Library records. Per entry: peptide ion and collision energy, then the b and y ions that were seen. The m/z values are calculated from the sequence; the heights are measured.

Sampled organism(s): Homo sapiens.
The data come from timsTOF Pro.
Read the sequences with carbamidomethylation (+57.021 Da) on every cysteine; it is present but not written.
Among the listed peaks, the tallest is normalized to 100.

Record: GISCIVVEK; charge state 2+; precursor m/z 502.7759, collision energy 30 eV
474.292, 100.0 (y4)
418.175, 60.3 (b4)
834.439, 59.8 (y7)
375.224, 57.9 (y3)
276.155, 48.5 (y2)
587.376, 41.2 (y5)
747.407, 40.7 (y6)
729.396, 40.2 (b7)

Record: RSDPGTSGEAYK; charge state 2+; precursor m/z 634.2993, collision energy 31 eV
654.309, 100.0 (y6)
887.385, 100.0 (b9)
614.289, 96.2 (b6)
359.167, 92.4 (b3)
958.422, 83.0 (b10)
909.431, 70.8 (y9)
812.378, 62.3 (y8)
1121.486, 8.5 (b11)

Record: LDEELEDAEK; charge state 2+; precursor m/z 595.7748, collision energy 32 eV
591.262, 100.0 (y5)
462.219, 72.7 (y4)
704.346, 70.7 (y6)
962.431, 69.7 (y8)
276.155, 66.7 (y2)
915.394, 49.5 (b8)
1077.458, 38.4 (y9)
833.389, 9.1 (y7)

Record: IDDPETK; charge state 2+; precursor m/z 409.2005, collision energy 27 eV
704.310, 100.0 (y6)
474.256, 69.6 (y4)
248.160, 58.0 (y2)
377.203, 44.2 (y3)
589.283, 32.1 (y5)

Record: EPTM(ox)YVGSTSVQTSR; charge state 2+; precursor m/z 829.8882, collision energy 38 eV
677.358, 100.0 (y6)
491.257, 91.7 (y4)
778.405, 80.0 (y7)
638.249, 75.8 (b5)
475.186, 73.3 (b4)
1184.591, 69.2 (y11)
922.459, 54.2 (y9)
737.317, 52.5 (b6)
1021.527, 30.0 (y10)

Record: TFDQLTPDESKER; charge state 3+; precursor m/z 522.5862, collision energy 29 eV
648.331, 100.0 (y5)
481.233, 77.8 (y8 2+)
860.411, 62.4 (y7)
249.123, 61.1 (b2)
519.289, 60.4 (y4)
803.393, 51.0 (b7)
961.458, 46.3 (y8)
763.358, 34.9 (y6)
659.318, 25.5 (y11 2+)

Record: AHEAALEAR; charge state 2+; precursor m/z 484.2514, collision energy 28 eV
630.357, 100.0 (y6)
246.156, 78.2 (y2)
488.283, 61.3 (y4)
759.400, 52.1 (y7)
559.320, 31.9 (y5)

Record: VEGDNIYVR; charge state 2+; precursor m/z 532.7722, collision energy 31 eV
836.426, 100.0 (y7)
965.469, 58.6 (y8)
550.335, 31.4 (y4)
628.294, 25.7 (b6)
779.405, 24.0 (y6)
286.140, 23.4 (b3)
274.187, 19.1 (y2)
437.251, 18.0 (y3)
791.357, 16.9 (b7)
664.378, 15.1 (y5)
229.118, 14.0 (b2)

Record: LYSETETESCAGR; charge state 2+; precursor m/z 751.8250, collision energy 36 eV
1010.421, 100.0 (y9)
780.331, 91.0 (y7)
679.283, 80.9 (y6)
1226.495, 77.7 (y11)
909.373, 61.2 (y8)
463.208, 60.9 (y4)
277.155, 55.7 (b2)
550.240, 43.2 (y5)
1139.463, 37.4 (y10)
364.187, 34.8 (b3)
493.229, 28.7 (b4)
824.367, 24.9 (b7)
303.178, 24.1 (y3)
594.277, 22.6 (b5)
723.320, 22.6 (b6)
1389.559, 15.6 (y12)

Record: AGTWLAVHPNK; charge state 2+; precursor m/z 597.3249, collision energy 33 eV
778.457, 100.0 (y7)
358.208, 90.0 (y3)
665.373, 78.3 (y6)
495.267, 52.6 (y4)
416.193, 41.7 (b4)
836.441, 39.1 (b8)
594.336, 31.7 (y5)
529.277, 30.4 (b5)
964.536, 27.4 (y8)
600.314, 22.2 (b6)
699.382, 18.3 (b7)

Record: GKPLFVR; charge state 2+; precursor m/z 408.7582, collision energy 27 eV
631.393, 100.0 (y5)
534.340, 36.7 (y4)
421.256, 14.9 (y3)
274.187, 5.3 (y2)
283.176, 4.8 (b3)